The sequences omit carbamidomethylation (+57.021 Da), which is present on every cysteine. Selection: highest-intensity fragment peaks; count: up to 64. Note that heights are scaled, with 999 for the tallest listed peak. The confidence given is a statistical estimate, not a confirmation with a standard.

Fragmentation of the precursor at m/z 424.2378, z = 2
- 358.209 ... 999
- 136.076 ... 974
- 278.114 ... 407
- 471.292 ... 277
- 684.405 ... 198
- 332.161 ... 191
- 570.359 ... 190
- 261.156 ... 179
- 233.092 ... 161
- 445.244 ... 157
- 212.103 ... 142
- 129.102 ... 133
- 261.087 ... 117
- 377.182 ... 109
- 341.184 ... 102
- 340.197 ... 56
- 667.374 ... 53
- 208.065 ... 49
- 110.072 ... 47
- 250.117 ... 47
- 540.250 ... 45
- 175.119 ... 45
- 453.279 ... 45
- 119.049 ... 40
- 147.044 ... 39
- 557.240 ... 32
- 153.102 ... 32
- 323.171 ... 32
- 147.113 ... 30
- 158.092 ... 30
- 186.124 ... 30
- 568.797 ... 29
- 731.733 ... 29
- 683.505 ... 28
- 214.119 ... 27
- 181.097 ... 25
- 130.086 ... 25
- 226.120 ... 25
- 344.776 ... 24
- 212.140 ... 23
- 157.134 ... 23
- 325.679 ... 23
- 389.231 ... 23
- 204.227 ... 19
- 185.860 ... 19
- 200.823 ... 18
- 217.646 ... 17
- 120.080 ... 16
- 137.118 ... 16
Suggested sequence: YNVLPNK (99%)
Molecular formula: C39H62N10O11 | Calculated mass: 846.4600 Da | Precursor error: +1.3 ppm | Source protein: Xaa-Arg dipeptidase (PM20D2, Q8IYS1) | Taxon: Homo sapiens | Order not shown by the fragments: none
Fragment ions: 129.10: y1-18, 130.09: y1-17, 136.08: immonium Y, 147.11: y1, 186.12: int(NV-28), 212.10: int(PN), 214.12: int(NV), 250.12: a2, 261.09: b2-17, 261.16: y2, 278.11: b2, 340.20: y3-18, 341.18: y3-17, 358.21: y3, 377.18: b3, 453.28: y4-18, 471.29: y4, 570.36: y5, 667.37: y6-17, 684.41: y6

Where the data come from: Organism of origin: Homo sapiens. Frag. method: HCD.